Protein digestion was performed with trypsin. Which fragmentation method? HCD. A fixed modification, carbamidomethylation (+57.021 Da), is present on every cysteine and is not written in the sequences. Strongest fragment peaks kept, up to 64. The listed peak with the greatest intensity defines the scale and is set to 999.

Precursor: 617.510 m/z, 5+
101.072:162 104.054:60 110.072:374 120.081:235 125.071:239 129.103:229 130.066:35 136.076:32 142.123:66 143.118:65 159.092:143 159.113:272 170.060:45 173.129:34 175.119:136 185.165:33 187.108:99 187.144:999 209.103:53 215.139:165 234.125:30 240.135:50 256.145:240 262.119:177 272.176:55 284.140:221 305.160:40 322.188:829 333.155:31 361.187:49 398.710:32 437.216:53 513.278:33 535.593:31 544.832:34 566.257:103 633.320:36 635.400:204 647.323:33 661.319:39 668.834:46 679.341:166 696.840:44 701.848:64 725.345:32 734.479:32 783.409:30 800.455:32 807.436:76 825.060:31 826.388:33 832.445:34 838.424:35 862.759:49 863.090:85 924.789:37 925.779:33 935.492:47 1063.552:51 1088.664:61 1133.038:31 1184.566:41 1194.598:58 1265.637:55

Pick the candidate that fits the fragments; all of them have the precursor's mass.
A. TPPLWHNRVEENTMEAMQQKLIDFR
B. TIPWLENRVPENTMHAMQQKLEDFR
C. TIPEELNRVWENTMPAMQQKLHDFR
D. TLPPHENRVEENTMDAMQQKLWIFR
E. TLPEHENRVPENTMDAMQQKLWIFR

Candidate B. b and y ions matched in the spectrum: 3 for A, 16 for B, 5 for C, 4 for D and 4 for E.

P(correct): 99%
Fragment assignments: imm. Q 101.07; imm. M 104.05; imm. H 110.07; imm. F 120.08; imm. W 159.09; y1+ 175.12; a2+ 187.14; internal HA 209.10; b2+ 215.14; internal PW-CO 256.15; internal PW 284.14; y2-NH3+ 305.16; y2+ 322.19; y3+ 437.22; internal LENR 513.28; y4+ 566.26; y10++ 633.32; y5+ 679.34; y11++ 701.85; y6+ 807.44; y20+++ 825.06; y21+++ 862.76; y21+++ M+1 863.09; y22+++ 924.79; y7+ 935.49; y8+ 1063.55; y9+ 1194.60; y10+ 1265.64